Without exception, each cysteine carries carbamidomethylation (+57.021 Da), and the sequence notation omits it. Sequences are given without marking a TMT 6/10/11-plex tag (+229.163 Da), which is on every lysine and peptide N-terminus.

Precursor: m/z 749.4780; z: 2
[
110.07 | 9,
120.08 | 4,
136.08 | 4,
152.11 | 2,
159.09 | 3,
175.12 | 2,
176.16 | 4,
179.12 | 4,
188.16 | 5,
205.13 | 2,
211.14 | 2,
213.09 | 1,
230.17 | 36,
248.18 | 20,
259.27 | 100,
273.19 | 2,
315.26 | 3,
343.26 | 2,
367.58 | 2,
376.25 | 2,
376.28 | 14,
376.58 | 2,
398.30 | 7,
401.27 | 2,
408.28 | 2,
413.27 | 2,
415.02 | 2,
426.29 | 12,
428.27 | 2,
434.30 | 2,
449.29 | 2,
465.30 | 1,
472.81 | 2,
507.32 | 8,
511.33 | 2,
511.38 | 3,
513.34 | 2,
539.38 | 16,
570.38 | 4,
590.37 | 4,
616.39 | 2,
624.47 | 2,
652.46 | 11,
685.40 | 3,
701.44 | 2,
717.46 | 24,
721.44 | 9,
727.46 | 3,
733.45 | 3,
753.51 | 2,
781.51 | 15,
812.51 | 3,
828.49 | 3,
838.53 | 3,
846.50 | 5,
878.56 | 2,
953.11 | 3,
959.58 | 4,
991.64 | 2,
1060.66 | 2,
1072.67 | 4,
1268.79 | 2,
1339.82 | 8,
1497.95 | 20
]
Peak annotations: 230.17 is cleaved tag; 376.28 is y1; 398.30 is a2; 408.28 is b2-H2O; 426.29 is b2; 507.32 is y2; 511.38 is a3; 539.38 is b3; 624.47 is a4; 652.46 is b4; 717.46 is y4; 753.51 is a5; 781.51 is b5; 828.49 is y5-H2O; 846.50 is y5; 878.56 is b6; 959.58 is y6; 991.64 is b7; 1072.67 is y7; 1497.95 is prec
Best hit: PVLLEPIMK
ID confidence: 0.99
Explained intensity: 44%
Bonds covered: 7 of 8
Protein's organism: Bacillus subtilis
Neutral mass: 1496.941 Da
Peptide ends: one end was not made by the enzyme
Order not shown by the fragments: P1-V2

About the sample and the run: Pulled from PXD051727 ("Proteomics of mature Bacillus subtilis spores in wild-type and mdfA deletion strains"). This one is from Bacillus subtilis PY79. The proteins underwent trypsin digestion. Mass spectrometer used: Orbitrap Fusion.